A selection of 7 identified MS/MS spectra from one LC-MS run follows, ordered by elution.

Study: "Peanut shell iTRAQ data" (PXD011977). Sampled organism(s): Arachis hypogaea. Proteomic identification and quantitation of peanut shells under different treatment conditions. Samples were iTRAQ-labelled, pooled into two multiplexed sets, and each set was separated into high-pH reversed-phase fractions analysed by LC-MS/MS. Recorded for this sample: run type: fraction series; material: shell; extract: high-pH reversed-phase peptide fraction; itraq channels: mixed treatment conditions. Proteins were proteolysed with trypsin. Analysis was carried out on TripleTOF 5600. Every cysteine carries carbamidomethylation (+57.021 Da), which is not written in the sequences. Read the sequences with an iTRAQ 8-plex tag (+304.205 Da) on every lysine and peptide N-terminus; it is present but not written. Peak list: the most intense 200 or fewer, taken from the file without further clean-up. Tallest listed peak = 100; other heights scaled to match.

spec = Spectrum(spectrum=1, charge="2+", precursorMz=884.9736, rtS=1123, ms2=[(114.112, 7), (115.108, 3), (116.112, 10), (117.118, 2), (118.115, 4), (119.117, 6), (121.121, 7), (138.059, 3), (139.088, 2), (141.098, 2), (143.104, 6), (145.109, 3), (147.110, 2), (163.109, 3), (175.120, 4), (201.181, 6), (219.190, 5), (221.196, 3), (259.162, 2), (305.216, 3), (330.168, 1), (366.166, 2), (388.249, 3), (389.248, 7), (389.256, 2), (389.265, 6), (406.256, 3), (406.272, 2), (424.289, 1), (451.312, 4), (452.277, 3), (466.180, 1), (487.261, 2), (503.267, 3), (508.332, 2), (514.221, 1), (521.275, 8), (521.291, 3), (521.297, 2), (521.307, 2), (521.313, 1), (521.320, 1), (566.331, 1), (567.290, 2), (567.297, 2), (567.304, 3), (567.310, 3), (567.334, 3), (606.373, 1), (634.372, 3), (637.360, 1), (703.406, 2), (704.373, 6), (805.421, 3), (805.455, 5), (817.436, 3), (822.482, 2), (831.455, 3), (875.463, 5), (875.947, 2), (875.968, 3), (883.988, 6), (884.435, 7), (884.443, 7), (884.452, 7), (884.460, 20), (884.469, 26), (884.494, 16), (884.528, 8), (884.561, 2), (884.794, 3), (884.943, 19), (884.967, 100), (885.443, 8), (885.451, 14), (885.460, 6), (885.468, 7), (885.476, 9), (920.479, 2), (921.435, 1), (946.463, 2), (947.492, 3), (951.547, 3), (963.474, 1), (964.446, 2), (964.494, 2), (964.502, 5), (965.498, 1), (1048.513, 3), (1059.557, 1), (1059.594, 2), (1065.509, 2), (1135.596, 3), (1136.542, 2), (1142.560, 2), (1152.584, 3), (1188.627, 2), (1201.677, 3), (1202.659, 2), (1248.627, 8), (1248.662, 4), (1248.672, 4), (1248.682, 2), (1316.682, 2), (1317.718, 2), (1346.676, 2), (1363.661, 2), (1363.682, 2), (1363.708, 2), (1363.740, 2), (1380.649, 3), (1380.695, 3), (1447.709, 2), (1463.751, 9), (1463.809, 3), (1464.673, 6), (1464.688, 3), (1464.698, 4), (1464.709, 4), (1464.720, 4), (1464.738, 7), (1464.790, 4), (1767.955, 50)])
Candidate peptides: {"TDLSQDTSIDITR": "99%"}
Formula: C66[13C]7H125N20[15N]O29
Stretches of unproven order: T7-S8, I9-D10, I11-T12
Interpreted peaks: 175.120: y1+, 389.248: y3+, 805.455: y7+, 920.479: y8+, 1048.513: y9+, 1248.627: y11+, 1363.661: y12+, 406.256: b1+, 521.291: b2+, 634.372: b3+, 964.494: b6+, 1152.584: b8+, 1380.695: b10+, 487.261: y4-NH3+, 1346.676: y12-NH3+, 503.267: b2-H2O+, 703.406: b4-H2O+, 831.455: b5-H2O+, 946.463: b6-H2O+, 606.373: a3+, 875.947: parent-H2O++, 884.967: parent++, 305.216: cleaved tag, 114.112: tag reporter, 115.108: tag reporter, 116.112: tag reporter, 117.118: tag reporter, 118.115: tag reporter, 119.117: tag reporter, 121.121: tag reporter, 965.498: b6+ 13C

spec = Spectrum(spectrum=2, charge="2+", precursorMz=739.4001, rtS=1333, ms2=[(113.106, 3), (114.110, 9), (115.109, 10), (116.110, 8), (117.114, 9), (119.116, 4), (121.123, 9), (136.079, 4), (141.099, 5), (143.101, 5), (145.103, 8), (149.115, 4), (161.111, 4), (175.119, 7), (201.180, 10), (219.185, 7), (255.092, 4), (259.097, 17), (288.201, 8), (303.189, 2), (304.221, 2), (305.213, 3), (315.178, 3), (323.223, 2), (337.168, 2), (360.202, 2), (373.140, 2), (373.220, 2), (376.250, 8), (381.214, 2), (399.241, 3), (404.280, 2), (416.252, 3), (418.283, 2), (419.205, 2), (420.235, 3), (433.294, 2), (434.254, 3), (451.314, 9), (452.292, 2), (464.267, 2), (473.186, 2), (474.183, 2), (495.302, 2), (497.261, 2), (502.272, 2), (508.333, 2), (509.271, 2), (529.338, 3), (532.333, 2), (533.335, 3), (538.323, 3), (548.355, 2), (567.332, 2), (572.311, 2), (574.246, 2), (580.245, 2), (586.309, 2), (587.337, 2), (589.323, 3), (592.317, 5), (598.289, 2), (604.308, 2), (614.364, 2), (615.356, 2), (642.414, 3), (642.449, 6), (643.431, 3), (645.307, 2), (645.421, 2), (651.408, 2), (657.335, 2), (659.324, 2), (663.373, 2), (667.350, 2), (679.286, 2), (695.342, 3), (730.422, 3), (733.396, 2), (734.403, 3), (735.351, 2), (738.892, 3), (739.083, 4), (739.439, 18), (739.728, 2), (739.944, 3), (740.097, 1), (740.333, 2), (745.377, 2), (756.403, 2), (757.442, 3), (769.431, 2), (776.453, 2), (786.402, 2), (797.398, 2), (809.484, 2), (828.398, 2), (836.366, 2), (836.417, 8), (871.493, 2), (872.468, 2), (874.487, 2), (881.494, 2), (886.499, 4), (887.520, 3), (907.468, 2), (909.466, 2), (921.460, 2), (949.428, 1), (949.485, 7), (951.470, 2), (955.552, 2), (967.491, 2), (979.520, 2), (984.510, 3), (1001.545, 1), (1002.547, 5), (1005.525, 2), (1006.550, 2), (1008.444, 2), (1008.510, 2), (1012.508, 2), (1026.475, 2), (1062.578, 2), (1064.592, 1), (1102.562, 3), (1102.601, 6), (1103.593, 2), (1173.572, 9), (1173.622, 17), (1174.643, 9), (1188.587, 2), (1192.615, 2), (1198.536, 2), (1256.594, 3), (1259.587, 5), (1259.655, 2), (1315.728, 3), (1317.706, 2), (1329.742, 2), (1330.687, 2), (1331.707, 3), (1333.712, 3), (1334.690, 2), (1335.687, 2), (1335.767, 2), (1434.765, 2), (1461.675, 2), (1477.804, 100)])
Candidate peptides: {"ATDEDLIAGIR": "90%"}
Formula: C56[13C]7H108N17[15N]O22
Stretches of unproven order: T2-D3, A8-G9
Interpreted peaks: 175.119: y1+, 288.201: y2+, 416.252: y4+, 529.338: y5+, 642.414: y6+, 757.442: y7+, 886.499: y8+, 1102.562: y10+, 376.250: b1+, 592.317: b3+, 949.485: b6+, 399.241: y4-NH3+, 984.510: y9-NH3+, 1477.804: parent+, 305.213: cleaved tag, 113.106: tag reporter, 114.110: tag reporter, 115.109: tag reporter, 116.110: tag reporter, 117.114: tag reporter, 119.116: tag reporter, 121.123: tag reporter

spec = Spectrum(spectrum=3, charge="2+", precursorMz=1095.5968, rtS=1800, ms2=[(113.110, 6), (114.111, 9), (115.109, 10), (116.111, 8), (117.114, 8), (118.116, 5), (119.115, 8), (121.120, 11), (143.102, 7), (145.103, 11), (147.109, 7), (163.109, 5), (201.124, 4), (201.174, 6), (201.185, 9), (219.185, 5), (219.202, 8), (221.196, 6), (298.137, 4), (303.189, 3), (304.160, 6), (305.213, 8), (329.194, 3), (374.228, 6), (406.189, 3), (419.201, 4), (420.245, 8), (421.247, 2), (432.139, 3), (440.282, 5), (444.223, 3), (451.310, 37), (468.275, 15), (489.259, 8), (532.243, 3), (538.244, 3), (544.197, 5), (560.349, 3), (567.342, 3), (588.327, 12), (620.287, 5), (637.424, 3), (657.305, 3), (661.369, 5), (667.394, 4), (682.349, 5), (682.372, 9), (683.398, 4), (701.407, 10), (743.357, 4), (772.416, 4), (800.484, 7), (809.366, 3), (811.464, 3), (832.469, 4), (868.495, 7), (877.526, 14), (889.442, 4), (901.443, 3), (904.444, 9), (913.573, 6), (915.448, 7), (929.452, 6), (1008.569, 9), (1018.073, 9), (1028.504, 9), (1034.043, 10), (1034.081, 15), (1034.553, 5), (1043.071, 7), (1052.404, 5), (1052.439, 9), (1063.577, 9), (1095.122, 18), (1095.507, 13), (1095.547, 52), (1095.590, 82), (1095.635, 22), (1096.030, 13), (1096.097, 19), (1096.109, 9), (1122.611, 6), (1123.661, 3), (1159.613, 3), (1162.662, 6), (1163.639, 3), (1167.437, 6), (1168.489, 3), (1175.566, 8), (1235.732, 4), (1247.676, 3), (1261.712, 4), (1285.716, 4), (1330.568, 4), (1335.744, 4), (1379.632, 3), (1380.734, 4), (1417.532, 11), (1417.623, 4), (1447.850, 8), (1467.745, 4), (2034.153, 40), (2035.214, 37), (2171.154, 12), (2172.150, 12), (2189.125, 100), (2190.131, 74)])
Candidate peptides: {"YVDSCVFFGSSSVK": "99%"}
Formula: C85[13C]14H152N22[15N]2O29S
Stretches of unproven order: S4-C5, G9-S11, S12-V13
Interpreted peaks: 451.310: y1+, 637.424: y3+, 868.495: y6+, 1162.662: y8+, 1261.712: y9+, 468.275: b1+, 567.342: b2+, 682.372: b3+, 929.452: b5+, 1028.504: b6+, 1175.566: b7+, 440.282: a1+, 901.443: a5+, 2190.131: parent+, 305.213: cleaved tag, 113.110: tag reporter, 114.111: tag reporter, 115.109: tag reporter, 116.111: tag reporter, 117.114: tag reporter, 118.116: tag reporter, 119.115: tag reporter, 121.120: tag reporter

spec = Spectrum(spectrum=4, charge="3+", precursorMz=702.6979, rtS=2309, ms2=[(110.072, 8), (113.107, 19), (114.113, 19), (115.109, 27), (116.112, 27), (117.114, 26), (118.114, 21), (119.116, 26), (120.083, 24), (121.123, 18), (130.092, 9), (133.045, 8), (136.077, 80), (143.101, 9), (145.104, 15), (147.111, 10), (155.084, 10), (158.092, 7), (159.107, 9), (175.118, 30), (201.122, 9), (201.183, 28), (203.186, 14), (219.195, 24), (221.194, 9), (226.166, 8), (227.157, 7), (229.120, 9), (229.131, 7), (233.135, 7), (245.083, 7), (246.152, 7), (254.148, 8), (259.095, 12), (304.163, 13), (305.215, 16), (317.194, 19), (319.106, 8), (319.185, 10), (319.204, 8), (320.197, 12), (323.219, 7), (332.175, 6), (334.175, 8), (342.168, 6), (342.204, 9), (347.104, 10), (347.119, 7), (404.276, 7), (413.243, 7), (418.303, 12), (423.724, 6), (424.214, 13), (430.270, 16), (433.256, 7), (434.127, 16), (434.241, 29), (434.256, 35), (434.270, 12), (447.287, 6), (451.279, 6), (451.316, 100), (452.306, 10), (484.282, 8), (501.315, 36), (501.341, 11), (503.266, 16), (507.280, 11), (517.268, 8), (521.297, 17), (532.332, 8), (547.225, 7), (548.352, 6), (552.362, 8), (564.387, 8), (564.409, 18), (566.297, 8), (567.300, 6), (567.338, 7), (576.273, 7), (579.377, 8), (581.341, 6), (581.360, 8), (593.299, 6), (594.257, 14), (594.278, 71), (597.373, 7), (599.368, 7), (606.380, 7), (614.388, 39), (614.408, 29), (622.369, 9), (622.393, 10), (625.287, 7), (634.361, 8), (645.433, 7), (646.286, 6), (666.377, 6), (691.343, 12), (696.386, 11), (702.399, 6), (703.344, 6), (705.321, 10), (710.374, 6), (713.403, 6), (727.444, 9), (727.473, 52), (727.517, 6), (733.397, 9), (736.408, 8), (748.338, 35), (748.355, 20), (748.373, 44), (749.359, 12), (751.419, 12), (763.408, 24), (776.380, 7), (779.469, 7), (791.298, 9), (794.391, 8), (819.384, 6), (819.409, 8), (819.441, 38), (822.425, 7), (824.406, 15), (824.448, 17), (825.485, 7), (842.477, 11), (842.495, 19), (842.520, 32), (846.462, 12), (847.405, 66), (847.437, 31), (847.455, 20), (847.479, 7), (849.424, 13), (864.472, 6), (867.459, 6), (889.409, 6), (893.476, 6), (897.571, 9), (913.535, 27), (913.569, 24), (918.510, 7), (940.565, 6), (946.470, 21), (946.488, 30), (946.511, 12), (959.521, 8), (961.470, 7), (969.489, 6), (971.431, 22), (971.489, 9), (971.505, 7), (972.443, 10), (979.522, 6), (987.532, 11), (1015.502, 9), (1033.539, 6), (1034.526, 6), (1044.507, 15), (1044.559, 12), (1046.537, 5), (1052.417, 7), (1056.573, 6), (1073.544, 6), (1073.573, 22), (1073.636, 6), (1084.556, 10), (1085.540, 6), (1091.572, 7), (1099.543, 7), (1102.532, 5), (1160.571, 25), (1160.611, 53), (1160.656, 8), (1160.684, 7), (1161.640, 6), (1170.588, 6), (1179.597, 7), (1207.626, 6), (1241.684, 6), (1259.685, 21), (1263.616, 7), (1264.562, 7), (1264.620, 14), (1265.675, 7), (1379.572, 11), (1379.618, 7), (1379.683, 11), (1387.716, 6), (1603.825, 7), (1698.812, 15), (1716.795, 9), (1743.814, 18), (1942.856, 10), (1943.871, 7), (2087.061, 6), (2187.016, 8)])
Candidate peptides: {"ECPGVVSCADILALAAR": "99%"}
Formula: C82[13C]7H152N25[15N]O28S2
Stretches of unproven order: none
Interpreted peaks: 175.118: y1+, 246.152: y2+, 317.194: y3+, 430.270: y4+, 501.315: y5+, 614.408: y6+, 727.473: y7+, 842.520: y8+, 913.535: y9+, 1073.573: y10+, 1160.611: y11+, 1259.685: y12+, 434.256: b1+, 594.278: b2+, 691.343: b3+, 748.355: b4+, 847.437: b5+, 946.488: b6+, 1033.539: b7+, 1264.620: b9+, 1379.618: b10+, 158.092: y1-NH3+, 229.131: y2-NH3+, 413.243: y4-NH3+, 484.282: y5-NH3+, 597.373: y6-NH3+, 825.485: y8-NH3+, 1056.573: y10-NH3+, 1241.684: y12-H2O+, 576.273: b2-H2O+, 1015.502: b7-H2O+, 566.297: a2+, 254.148: int. PGV, 319.106: int. SCA, 342.204: int. DIL, 347.104: int. CAD, 133.045: C(cam) immonium, 305.215: cleaved tag, 113.107: tag reporter, 114.113: tag reporter, 115.109: tag reporter, 116.112: tag reporter, 117.114: tag reporter, 118.114: tag reporter, 119.116: tag reporter, 121.123: tag reporter, 567.300: a2+ 13C, 749.359: b4+ 13C

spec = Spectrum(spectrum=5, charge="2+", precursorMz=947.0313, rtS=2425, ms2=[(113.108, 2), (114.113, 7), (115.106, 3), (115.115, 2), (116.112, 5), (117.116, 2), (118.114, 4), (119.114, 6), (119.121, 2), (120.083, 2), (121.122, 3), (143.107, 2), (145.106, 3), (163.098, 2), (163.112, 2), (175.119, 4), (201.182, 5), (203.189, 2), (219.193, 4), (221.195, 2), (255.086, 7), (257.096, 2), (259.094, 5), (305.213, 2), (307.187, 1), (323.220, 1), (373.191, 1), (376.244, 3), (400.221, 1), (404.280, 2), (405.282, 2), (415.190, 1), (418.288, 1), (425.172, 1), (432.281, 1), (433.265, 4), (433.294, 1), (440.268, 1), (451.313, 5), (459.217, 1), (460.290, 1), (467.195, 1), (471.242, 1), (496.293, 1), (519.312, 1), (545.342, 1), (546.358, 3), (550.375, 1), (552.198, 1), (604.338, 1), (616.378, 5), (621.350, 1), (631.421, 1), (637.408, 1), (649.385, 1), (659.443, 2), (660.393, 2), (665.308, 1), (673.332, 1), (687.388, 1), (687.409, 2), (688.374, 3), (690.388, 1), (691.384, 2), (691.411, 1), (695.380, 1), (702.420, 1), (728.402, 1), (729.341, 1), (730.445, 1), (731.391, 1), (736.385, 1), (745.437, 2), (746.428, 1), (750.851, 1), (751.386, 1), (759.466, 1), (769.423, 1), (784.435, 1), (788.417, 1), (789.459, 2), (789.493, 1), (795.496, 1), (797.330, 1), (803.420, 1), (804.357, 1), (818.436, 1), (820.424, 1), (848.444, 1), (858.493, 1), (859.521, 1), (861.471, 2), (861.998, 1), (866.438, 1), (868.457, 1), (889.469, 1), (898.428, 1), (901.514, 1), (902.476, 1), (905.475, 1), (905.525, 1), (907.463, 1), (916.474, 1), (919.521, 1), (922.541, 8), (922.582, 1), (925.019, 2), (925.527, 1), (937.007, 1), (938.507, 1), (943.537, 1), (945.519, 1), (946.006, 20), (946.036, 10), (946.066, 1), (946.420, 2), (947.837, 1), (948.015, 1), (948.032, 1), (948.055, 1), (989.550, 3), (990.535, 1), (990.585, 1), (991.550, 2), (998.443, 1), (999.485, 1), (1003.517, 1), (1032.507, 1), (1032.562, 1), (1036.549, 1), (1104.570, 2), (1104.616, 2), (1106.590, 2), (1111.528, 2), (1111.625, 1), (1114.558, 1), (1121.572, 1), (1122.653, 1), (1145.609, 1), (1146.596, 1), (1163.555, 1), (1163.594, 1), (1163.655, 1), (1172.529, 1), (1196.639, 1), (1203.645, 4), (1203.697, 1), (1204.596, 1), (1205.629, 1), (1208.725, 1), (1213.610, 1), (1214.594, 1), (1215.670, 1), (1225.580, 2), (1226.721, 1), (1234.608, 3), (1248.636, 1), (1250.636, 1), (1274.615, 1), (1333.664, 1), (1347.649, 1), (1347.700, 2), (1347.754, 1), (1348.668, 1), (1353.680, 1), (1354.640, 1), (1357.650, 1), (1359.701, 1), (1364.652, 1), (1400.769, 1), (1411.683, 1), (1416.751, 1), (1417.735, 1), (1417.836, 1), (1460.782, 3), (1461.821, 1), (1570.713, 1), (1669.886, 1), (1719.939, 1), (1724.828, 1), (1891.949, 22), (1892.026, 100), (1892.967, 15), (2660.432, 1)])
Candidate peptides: {"QILAMQDSITALER": "90%"}
Formula: C74[13C]7H141N22[15N]O26S
Stretches of unproven order: M5-D7, I9-E13
Interpreted peaks: 175.119: y1+, 702.420: y6+, 789.459: y7+, 1163.555: y10+, 1234.608: y11+, 1347.700: y12+, 1460.782: y13+, 433.265: b1+, 546.358: b2+, 659.443: b3+, 1104.616: b7+, 400.221: y3-NH3+, 938.507: parent-NH3++, 305.213: cleaved tag, 113.108: tag reporter, 114.113: tag reporter, 115.106: tag reporter, 115.115: tag reporter, 116.112: tag reporter, 117.116: tag reporter, 118.114: tag reporter, 119.114: tag reporter, 119.121: tag reporter, 121.122: tag reporter

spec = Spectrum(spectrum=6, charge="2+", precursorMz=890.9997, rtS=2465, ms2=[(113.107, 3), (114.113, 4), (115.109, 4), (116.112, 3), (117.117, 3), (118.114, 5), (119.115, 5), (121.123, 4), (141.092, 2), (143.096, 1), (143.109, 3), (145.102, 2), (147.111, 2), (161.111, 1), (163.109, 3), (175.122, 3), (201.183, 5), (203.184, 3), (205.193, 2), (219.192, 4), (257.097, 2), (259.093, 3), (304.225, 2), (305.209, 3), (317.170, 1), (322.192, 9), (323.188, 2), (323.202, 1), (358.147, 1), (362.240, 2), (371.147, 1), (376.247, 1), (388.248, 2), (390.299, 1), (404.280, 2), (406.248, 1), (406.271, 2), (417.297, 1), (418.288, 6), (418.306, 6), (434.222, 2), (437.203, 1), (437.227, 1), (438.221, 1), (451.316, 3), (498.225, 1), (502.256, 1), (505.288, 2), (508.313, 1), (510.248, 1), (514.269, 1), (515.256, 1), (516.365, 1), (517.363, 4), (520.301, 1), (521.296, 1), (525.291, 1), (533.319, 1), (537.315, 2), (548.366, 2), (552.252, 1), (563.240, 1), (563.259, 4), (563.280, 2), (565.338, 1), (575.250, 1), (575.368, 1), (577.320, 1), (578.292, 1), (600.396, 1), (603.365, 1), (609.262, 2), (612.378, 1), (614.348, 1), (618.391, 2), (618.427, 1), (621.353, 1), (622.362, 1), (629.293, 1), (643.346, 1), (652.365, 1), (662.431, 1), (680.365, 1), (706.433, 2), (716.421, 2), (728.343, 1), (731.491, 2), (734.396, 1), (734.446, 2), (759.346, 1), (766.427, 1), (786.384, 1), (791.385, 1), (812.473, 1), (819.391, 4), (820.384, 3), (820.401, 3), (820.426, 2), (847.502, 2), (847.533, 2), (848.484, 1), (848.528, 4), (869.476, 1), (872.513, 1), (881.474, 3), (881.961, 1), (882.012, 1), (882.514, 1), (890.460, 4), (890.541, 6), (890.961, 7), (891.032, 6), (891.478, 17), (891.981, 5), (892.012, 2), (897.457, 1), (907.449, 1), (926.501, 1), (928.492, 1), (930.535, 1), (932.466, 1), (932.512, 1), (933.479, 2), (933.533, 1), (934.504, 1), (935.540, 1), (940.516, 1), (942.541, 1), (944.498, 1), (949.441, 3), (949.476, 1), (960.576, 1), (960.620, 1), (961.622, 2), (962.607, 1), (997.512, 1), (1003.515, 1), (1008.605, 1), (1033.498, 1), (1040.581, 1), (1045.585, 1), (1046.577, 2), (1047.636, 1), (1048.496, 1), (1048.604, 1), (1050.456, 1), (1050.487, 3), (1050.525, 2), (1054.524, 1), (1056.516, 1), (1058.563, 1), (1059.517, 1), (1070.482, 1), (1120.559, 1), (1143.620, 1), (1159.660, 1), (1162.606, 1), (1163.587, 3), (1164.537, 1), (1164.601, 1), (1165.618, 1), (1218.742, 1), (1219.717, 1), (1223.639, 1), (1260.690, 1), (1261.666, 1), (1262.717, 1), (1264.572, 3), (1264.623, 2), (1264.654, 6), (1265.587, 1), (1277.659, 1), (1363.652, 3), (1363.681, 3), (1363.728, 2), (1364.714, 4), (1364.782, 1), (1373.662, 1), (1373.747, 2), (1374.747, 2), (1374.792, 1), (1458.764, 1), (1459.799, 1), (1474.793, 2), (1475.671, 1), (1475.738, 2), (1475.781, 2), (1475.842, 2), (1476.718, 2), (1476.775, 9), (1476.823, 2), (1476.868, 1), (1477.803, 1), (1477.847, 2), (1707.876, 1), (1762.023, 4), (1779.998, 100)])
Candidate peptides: {"LVTLTGTLDEQMR": "90%"}
Formula: C69[13C]7H133N20[15N]O25S
Stretches of unproven order: G6-T7, L8-D9
Interpreted peaks: 175.122: y1+, 434.222: y3+, 563.259: y4+, 791.385: y6+, 949.441: y8+, 1050.487: y9+, 1163.587: y10+, 1264.623: y11+, 1363.681: y12+, 418.306: b1+, 517.363: b2+, 731.491: b4+, 1218.742: b9+, 1475.842: b11+, 600.396: b3-H2O+, 390.299: a1+, 113.107: tag reporter, 114.113: tag reporter, 115.109: tag reporter, 116.112: tag reporter, 117.117: tag reporter, 118.114: tag reporter, 119.115: tag reporter

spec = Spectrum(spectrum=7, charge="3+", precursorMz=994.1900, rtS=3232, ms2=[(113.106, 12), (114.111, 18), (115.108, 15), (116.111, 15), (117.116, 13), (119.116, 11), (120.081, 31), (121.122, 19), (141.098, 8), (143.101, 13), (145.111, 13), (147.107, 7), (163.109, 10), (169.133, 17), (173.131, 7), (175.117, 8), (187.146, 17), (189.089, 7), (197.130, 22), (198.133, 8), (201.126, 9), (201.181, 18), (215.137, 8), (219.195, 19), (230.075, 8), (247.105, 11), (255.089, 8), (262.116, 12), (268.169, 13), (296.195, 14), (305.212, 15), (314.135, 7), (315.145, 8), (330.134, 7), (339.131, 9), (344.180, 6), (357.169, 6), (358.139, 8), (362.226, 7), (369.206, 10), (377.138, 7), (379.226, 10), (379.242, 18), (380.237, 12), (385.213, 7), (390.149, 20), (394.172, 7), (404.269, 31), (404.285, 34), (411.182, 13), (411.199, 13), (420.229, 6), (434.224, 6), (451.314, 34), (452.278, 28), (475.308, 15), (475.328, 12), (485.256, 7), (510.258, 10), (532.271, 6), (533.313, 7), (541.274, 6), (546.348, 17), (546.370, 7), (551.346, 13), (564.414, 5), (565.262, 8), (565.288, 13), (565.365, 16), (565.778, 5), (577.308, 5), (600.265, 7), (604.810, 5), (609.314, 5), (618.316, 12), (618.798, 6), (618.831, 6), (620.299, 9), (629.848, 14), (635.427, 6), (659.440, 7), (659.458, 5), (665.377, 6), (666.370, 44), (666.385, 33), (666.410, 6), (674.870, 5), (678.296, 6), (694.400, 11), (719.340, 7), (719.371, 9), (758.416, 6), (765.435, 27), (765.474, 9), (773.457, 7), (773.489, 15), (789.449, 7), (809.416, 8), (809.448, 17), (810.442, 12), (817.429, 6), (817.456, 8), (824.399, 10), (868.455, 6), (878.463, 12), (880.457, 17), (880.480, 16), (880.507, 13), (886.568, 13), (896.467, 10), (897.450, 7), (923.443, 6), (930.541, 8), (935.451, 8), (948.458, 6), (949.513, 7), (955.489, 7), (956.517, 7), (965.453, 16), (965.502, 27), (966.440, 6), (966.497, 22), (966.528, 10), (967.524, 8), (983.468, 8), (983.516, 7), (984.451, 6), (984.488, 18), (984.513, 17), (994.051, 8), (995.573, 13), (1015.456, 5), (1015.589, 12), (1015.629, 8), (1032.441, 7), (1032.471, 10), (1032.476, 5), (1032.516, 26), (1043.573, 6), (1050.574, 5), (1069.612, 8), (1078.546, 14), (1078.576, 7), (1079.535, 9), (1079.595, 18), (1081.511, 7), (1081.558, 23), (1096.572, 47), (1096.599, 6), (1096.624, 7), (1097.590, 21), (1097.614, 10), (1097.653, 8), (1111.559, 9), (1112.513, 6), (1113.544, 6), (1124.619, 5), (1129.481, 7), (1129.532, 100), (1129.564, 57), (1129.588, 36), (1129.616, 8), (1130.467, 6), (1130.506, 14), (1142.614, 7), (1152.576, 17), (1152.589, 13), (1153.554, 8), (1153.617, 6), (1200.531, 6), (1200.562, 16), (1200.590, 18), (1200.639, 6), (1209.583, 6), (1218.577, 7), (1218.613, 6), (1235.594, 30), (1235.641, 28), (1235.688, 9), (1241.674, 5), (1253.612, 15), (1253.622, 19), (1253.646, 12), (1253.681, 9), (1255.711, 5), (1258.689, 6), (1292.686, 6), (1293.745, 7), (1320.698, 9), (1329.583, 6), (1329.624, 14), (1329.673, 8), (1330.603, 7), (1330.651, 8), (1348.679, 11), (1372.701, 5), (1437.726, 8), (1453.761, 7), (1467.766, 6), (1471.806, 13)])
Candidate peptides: {"VFDVDSNATIATLEAPPSEVWQMR": "99%"}
Formula: C125[13C]7H206N33[15N]O42S
Stretches of unproven order: S6-N7, I10-A11, T12-L13, S18-E19, Q22-M23
Interpreted peaks: 175.117: y1+, 434.224: y3+, 620.299: y4+, 719.371: y5+, 935.451: y7+, 1032.476: y8+, 1129.532: y9+, 565.288: y9++, 1200.590: y10+, 1329.624: y11+, 404.285: b1+, 551.346: b2+, 666.370: b3+, 765.435: b4+, 880.480: b5+, 1081.558: b7+, 1152.589: b8+, 1253.622: b9+, 1437.726: b11+, 1015.456: y8-NH3+, 1112.513: y9-NH3+, 949.513: b6-H2O+, 1235.641: b9-H2O+, 1348.679: b10-H2O+, 314.135: int. PSE, 344.180: int. TLE, 510.258: int. PPSEV, 305.212: cleaved tag, 113.106: tag reporter, 114.111: tag reporter, 115.108: tag reporter, 116.111: tag reporter, 117.116: tag reporter, 119.116: tag reporter, 121.122: tag reporter
Likely interfering peptide: GIALNLENENVGIVVFGSDTAIK, 3+, precursor 994.55. Ions: 659.440: b4+, 886.568: b6+, 995.573: y7+, 1258.689: b9+, 1471.806: b11+